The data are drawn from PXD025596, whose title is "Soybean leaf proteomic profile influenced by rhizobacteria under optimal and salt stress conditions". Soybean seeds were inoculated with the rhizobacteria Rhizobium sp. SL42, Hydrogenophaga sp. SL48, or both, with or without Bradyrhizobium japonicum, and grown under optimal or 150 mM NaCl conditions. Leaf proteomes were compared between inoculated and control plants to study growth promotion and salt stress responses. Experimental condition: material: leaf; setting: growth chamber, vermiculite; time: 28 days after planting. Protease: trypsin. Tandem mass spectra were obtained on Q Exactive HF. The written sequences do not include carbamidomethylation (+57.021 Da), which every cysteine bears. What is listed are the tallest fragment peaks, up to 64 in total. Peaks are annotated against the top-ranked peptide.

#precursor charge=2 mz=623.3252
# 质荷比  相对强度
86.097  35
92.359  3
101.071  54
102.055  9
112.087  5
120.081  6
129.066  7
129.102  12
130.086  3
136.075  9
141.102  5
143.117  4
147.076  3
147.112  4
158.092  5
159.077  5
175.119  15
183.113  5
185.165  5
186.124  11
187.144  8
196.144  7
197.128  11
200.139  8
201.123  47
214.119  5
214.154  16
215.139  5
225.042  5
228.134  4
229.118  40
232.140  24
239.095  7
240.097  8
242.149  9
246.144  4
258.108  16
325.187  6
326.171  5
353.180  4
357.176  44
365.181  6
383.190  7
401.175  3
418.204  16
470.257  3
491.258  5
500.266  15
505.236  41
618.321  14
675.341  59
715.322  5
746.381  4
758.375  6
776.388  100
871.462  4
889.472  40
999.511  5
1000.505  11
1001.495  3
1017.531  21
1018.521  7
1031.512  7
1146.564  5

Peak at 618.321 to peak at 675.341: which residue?
The gap equals 57.020 and corresponds to glycine (G), which has a residue mass of 57.021.

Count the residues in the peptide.
Length: 12 residues.

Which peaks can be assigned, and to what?
86.097 = L/I immonium | 101.071 = Q immonium | 102.055 = E immonium | 112.087 = R-NH3 immonium | 158.092 = y1-NH3 | 159.077 = TG internal | 175.119 = y1 | 187.144 = LT-CO internal | 197.128 = LT-H2O internal | 201.123 = a2 | 214.154 = QL-CO internal | 215.139 = LT internal | 229.118 = b2 | 232.140 = y2 | 240.097 = EQ-H2O internal | 242.149 = QL internal | 258.108 = EQ internal | 357.176 = b3 | 401.175 = y4-NH3 | 418.204 = y4 | 470.257 = b4 | 500.266 = y10-H2O++ | 505.236 = y5 | 618.321 = y6 | 675.341 = y7 | 758.375 = y8-H2O | 776.388 = y8 | 871.462 = y9-H2O | 889.472 = y9 | 999.511 = y10-H2O | 1000.505 = y10-NH3 | 1017.531 = y10 | 1146.564 = y11

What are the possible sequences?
{"VEQLTGLSGEGR": "99%"}

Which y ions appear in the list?
y1, y2, y4, y5, y6, y7, y8, y9, y10 and y11.

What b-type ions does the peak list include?
b2, b3 and b4.